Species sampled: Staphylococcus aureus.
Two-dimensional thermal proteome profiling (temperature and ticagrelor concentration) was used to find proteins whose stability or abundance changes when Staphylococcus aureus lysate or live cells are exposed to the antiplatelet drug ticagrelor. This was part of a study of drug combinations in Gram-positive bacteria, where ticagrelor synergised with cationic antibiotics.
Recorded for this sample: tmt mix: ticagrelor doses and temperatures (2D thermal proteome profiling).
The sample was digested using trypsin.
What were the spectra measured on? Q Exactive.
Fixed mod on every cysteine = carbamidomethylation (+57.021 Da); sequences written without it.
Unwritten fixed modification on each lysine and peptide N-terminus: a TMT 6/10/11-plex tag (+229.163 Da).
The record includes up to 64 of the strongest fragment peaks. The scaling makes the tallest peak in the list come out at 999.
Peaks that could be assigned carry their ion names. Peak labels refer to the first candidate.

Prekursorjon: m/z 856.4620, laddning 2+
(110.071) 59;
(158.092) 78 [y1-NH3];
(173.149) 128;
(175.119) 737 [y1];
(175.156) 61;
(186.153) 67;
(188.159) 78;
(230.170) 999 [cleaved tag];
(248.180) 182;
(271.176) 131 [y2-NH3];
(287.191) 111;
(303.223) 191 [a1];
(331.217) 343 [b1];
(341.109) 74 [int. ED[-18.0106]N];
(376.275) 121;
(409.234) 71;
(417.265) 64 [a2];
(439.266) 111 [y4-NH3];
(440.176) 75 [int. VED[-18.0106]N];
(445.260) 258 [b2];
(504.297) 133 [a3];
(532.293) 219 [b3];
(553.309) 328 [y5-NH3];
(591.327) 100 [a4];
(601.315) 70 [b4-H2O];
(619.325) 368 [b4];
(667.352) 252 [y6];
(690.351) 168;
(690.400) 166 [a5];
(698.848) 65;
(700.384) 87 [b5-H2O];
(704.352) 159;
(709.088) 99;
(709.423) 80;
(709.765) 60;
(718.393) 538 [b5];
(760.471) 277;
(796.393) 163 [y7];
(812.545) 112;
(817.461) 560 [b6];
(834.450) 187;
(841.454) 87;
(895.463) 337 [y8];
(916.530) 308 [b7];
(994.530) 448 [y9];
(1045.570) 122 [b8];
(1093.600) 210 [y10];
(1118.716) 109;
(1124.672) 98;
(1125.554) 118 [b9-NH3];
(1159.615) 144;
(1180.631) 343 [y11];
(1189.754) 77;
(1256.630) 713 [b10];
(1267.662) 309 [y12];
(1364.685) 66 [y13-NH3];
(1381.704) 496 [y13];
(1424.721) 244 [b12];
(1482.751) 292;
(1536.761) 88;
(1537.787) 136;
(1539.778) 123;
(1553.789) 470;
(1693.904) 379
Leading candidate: TNSSVVVED[-18.0106]NPAIR
Reliability: fairly confident, 90%
Formula: C70[13C]4H123N20[15N]O25
Theoretical neutral mass: 1710.9104 Da
Error: -0.5 ppm
Bond coverage: 11 of 13
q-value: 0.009